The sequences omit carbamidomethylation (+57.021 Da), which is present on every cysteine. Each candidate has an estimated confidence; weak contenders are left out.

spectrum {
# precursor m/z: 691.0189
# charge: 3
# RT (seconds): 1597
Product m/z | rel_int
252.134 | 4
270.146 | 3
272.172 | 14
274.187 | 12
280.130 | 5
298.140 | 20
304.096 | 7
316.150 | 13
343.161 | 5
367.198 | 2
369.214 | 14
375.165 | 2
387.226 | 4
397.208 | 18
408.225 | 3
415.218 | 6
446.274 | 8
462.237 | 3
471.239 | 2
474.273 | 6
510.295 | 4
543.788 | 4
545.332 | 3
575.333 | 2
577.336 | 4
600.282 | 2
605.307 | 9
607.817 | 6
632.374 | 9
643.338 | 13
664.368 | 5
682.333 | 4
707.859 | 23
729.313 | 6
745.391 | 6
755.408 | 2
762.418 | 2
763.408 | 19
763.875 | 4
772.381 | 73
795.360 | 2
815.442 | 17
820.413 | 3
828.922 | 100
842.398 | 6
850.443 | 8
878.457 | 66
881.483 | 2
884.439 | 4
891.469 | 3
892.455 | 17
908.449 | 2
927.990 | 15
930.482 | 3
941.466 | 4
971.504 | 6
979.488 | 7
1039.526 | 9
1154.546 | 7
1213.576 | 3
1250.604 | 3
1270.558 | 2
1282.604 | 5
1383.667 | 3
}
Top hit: ESVVIEEAQRDPLMAEVR
Est. probability: 0.99
Modified residues: none | Mass error: -3.2 ppm | Explained intensity: 64% | Cleavages seen: 12 of 17 | Residues the ladder does not order: R10-D11, P12-L13, M14-E16, V17-R18
Fragment annotation: 828.922 y14++, 772.381 y13++, 878.457 y15++, 707.859 y12++, 298.140 b3-H2O+, 397.208 b4-H2O+, 815.442 y7+, 927.990 y16++, 643.338 y11++, 316.150 b3+, 274.187 y2+, 605.307 y5+, 415.218 b4+, 607.817 y10++, 971.504 y17++, 510.295 b5-H2O+, 387.226 a4+, 543.788 y9++, 820.413 y14-NH3++, 408.225 y7++

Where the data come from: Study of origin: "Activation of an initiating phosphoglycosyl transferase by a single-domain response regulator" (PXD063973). Organism(s): Myxococcus xanthus DK 1622. Sample conditions: strain: DK1622 background; material: cells. Protease: trypsin. Instrument used: Orbitrap Exploris 480. Fragmentation used: HCD.